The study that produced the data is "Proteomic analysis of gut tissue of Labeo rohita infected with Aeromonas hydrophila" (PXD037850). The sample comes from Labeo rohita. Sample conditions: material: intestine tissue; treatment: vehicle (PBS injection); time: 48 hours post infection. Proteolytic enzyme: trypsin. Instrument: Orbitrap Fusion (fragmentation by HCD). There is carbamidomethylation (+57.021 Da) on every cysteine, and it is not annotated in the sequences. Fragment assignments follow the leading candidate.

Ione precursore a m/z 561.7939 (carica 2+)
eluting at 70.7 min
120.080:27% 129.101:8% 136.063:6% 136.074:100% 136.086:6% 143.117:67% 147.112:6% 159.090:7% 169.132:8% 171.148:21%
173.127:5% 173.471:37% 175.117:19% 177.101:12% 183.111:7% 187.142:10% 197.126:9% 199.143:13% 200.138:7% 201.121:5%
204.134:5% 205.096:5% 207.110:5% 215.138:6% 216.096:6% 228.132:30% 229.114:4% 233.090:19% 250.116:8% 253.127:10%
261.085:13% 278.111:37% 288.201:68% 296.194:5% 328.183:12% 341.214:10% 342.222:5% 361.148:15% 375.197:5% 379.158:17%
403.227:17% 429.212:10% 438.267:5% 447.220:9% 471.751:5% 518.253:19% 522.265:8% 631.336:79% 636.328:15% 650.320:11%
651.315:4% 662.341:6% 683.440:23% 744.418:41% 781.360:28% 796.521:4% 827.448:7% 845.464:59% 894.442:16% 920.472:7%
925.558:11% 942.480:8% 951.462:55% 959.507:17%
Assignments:
136.074: imm Y
175.117: y1
187.142: internal TI-CO
197.126: internal TI-H2O
201.121: internal LD-CO
215.138: internal TI
216.096: internal NT
229.114: internal LD
250.116: a2
261.085: b2-NH3
278.111: b2
288.201: y2
361.148: b3-H2O
379.158: b3
403.227: y3
518.253: y4
631.336: y5
744.418: y6
827.448: y7-H2O
845.464: y7
942.480: y8-NH3
959.507: y8
Candidate: YNTILDDLR
ID confidence: firm, 99%
Could also be: none
PTMs: none; Formula: C49H79N13O17; Mass error: +1.4 ppm; Intensity explained: 50%; Bond coverage: 8 of 8; Measured neutral mass: 1121.573 Da